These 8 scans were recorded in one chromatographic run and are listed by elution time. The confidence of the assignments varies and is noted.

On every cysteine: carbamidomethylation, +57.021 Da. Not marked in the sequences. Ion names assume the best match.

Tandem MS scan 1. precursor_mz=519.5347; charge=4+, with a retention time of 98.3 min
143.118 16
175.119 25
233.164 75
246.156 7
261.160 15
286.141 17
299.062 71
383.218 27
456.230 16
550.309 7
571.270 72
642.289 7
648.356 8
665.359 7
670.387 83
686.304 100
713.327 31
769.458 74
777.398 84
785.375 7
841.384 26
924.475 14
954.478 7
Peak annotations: 175.119 (y1 +R) | 456.230 (y4 +GSH) | 642.289 (y6 +AD) | 713.327 (y7 +A) | 841.384 (y8 +Q) | 954.478 (y9 +I) | 550.309 (b5)
Top hit: KHNAVITGSVIIQAADGSHR with an M+1 precursor, 90%

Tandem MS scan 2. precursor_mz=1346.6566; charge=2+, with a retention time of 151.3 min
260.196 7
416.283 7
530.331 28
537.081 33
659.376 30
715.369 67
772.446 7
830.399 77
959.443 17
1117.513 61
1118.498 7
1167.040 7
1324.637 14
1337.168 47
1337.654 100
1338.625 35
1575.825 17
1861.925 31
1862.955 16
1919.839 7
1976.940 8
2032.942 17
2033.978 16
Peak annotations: 260.196 (y2 +LK) | 416.283 (y4 +GV) | 530.331 (y5 +N) | 659.376 (y6 +E) | 772.446 (y7 +I) | 1861.925 (y17) | 1976.940 (y18 +D) | 715.369 (b7) | 830.399 (b8 +D) | 959.443 (b9 +E) | 1117.513 (b11 +GT) | 1919.839 (b18) | 2032.942 (b19 +I) | 1167.040 (b22++ +ENG) | 1337.168 (prec-H2O++) | 1337.654 (prec-NH3++)
Top hit: RGSLSVDDEGTPTECTTLIENGVLK with an M+1 precursor, 90%

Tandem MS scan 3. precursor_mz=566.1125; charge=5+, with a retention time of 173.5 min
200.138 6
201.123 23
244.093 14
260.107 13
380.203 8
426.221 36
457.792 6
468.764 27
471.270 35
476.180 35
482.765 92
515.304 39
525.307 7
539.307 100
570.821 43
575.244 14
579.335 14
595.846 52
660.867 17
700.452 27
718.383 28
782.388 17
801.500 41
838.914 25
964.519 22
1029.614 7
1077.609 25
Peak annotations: 700.452 (y6) | 801.500 (y7 +T) | 457.792 (y8++ +L) | 1029.614 (y9 +D) | 515.304 (y9++) | 579.335 (y10++ +Q) | 660.867 (y11++ +Y) | 718.383 (y12++ +D) | 426.221 (b8++) | 964.519 (b9 +I) | 482.765 (b9++) | 1077.609 (b10 +L) | 539.307 (b10++) | 595.846 (b11++ +L) | 200.138 (y3-NH3++) | 570.821 (y10-NH3++) | 244.093 (int(QD))
Top hit: KVSGHLNDILLAQDYQDLTGQVIKR with an M+2 precursor, 90%

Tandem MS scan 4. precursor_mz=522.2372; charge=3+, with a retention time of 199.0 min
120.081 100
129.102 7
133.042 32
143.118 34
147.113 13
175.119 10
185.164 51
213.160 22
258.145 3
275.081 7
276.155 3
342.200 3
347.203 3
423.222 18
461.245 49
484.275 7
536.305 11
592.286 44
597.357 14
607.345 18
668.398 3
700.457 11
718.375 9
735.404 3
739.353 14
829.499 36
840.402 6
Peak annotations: 175.119 (y1 +R) | 347.203 (y3 +TA) | 461.245 (y4 +N) | 592.286 (y5 +M) | 739.353 (y6 +F) | 840.402 (y7 +T) | 143.118 (a2) | 275.081 (int(NC)) | 120.081 (F immonium) | 133.042 (C(cam) immonium)
Top hit: GLNCMFTFMNTAR with an M+2 precursor, 99%

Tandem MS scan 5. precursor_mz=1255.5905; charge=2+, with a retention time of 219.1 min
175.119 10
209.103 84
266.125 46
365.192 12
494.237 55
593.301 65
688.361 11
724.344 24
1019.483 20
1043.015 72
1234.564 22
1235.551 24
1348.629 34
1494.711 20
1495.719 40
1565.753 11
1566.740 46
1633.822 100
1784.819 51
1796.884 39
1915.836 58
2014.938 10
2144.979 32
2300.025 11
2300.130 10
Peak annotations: 175.119 (y1 +R) | 688.361 (y5) | 1235.551 (y10) | 1348.629 (y11 +L) | 1566.740 (y13 +AF) | 1784.819 (y15 +SM) | 1915.836 (y16 +M) | 2014.938 (y17 +V) | 2300.025 (y20 +GVE) | 209.103 (b2 +AH) | 266.125 (b3 +G) | 365.192 (b4 +V) | 494.237 (b5 +E) | 593.301 (b6 +V) | 724.344 (b7 +M)
Top hit: AHGVEVMSMAFLTDDN[Deamidated]TPMVWR with an M+2 precursor, 85%; else none of these, 15%

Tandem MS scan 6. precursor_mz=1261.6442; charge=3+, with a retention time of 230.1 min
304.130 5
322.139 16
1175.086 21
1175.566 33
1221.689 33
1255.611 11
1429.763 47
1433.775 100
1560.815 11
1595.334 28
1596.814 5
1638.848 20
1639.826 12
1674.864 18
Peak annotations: 1221.689 (y11) | 1433.775 (y13 +PD) | 1595.334 (y27++) | 1638.848 (y28++ +S) | 322.139 (b3 +AYS) | 1175.086 (b20++) | 304.130 (b3-H2O)
Top hit: AYSIASPNWEEHLEFFSIKVPDGPLTSQLQHLK with an M+1 precursor, 60%; else none of these, 40%

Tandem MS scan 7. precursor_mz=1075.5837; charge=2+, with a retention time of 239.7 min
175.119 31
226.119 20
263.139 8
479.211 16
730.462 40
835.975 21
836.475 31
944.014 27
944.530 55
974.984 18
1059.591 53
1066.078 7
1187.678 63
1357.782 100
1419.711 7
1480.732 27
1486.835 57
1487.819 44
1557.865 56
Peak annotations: 175.119 (y1 +R) | 730.462 (y6) | 1059.591 (y9 +DVD) | 1187.678 (y10 +K) | 1357.782 (y12 +GL) | 1486.835 (y13 +E) | 1557.865 (y14 +A) | 835.975 (y15++ +L) | 944.014 (y17++ +TD) | 263.139 (b2 +VY) | 479.211 (b4 +TD) | 1419.711 (b13) | 1066.078 (prec-H2O++) | 836.475 (y15++ M+1)
Top hit: VYTDLAEGLKDVDVVIMLR with an M+1 precursor, 99%

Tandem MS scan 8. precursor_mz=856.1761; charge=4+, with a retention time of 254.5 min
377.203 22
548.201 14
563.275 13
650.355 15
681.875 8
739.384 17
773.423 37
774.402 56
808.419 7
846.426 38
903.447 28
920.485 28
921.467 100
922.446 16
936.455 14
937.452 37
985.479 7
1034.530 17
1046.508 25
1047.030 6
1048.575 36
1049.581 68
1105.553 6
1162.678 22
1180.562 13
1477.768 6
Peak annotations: 1034.530 (y9) | 1105.553 (y10 +A) | 903.447 (y17++)
Top hit: WLAQQAENLGVEIYPGFAAQEALFDDNGVVR with an M+1 precursor, 55%; else none of these, 45%

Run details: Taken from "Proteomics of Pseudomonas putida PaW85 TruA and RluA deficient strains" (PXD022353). Species sampled: Pseudomonas putida KT2440. Sample details: strain: PaW85 (KT2440 isogenic); material: whole cells; genotype: wild type; medium: M9 glucose + casamino acids; time: mid-log phase. For digestion, trypsin was used. Mass spectrometer: LTQ Orbitrap XL.